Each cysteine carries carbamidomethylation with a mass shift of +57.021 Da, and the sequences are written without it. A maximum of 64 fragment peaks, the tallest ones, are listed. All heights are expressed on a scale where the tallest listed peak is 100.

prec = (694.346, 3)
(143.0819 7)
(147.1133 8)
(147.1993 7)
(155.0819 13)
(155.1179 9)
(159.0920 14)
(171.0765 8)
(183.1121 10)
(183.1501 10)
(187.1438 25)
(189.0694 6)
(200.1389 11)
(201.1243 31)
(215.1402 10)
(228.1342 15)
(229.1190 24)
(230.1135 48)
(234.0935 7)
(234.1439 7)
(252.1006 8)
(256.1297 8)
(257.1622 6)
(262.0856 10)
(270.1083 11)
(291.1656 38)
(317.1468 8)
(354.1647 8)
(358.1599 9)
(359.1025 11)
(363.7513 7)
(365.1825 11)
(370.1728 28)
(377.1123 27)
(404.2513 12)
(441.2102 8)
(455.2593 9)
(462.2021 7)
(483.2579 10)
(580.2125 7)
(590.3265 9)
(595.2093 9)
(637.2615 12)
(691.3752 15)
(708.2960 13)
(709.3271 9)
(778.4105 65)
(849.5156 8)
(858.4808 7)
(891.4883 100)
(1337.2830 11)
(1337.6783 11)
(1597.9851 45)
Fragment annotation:
147.1133  y1
155.0819  internal PG
159.0920  Imm-W
183.1121  internal LS-H2O
200.1389  internal NI-CO
201.1243  internal LS
228.1342  internal NI
229.1190  internal DI
234.0935  a2
234.1439  y2
256.1297  internal PGT
262.0856  b2
291.1656  y3
359.1025  b3-H2O
370.1728  internal PGTN
377.1123  b3
404.2513  y4
483.2579  internal PGTNI
590.3265  y5
637.2615  b5
691.3752  y6
708.2960  b6
778.4105  y7
891.4883  y8
Peptide matches:
* CTDIFAPGTNILSTWIGSK 90%
Mods: only the fixed ones
Backbone bonds with an ion: 12 of 18
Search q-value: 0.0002
From protein: Cerevisin (BJF96_g5295, L7W2D0)
Neutral mass: 2080.016 Da
Order taken from the database: C1-T2, I4-F5, P7-I11

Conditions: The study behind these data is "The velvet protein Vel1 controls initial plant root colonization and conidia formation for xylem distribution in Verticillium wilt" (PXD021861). Species: Verticillium dahliae JR2. Experimental condition: strain: JR2; material: mycelium; medium: potato dextrose medium; time: 72 h growth; extract: GFP-Trap affinity pull-down. The protein sample was treated with trypsin for digestion. Tandem mass spectra were obtained on Q Exactive HF. Fragment peaks have been charge-reduced to 1+ wherever their charge could be determined.